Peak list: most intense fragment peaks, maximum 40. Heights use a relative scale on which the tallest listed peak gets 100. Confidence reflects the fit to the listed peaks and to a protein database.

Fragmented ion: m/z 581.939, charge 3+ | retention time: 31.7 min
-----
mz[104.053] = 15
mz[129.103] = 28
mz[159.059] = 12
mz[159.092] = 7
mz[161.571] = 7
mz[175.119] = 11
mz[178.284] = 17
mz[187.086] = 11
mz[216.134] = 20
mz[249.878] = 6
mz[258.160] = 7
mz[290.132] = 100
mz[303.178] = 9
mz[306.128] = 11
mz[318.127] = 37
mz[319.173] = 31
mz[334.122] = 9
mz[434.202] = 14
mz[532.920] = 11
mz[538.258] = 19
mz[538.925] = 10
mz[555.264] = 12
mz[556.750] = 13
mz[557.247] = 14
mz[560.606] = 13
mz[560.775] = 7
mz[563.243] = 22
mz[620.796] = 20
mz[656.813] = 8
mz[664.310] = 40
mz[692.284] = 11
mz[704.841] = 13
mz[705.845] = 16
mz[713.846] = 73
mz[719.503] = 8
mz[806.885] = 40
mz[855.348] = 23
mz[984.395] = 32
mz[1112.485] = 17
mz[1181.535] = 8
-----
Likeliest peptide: MWVSKKEYEEDGSR
Confidence: 99%
Alternatives: none in contention
PTMs: none
Molecular formula: C75H114N20O26S
Cleavages seen: 12 of 13
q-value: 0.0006
Protein match: Beta-centractin (ACTR1B, P42025)
Residues: 356-369
Precursor neutral mass: 1742.795 Da
Order not shown by the fragments: G12-S13
Peak annotations: imm. M 104.05 | imm. W 159.09 | y1 175.12 | internal SK 216.13 | a2 290.13 | b2 318.13 | y3 319.17 | y4 434.20 | y13 3+ 538.26 | y9 2+ 556.75 | y9 2+ isotope 557.25 | y5 563.24 | y10 2+ 620.80 | y11 2+ 664.31 | y6 692.28 | y12-H2O 2+ 704.84 | y12 2+ 713.85 | y13 2+ 806.89 | y7 855.35 | y8 984.40 | y9 1112.49

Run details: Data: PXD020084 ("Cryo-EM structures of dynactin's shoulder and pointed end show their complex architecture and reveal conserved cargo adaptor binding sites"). The sample was sourced from Homo sapiens. Structural study of the dynactin complex combining cryo-EM with crosslinking mass spectrometry to build models of the shoulder and pointed end. Purified dynactin was crosslinked with BS3, digested, and crosslinked peptides were enriched by strong cation exchange and size exclusion chromatography fractionation before LC-MS/MS; crosslinks support subunit assignment. Conditions of this sample: run type: fraction series; material: purified dynactin complex from brain; treatment: BS3 crosslinking; dose: 1.5 mM BS3; time: 2 hours crosslinking at 4 °C; extract: strong cation exchange crosslink enrichment; fraction: SCX fractions 22-23. Digestion protease: trypsin. Spectrometer: Orbitrap Fusion Lumos.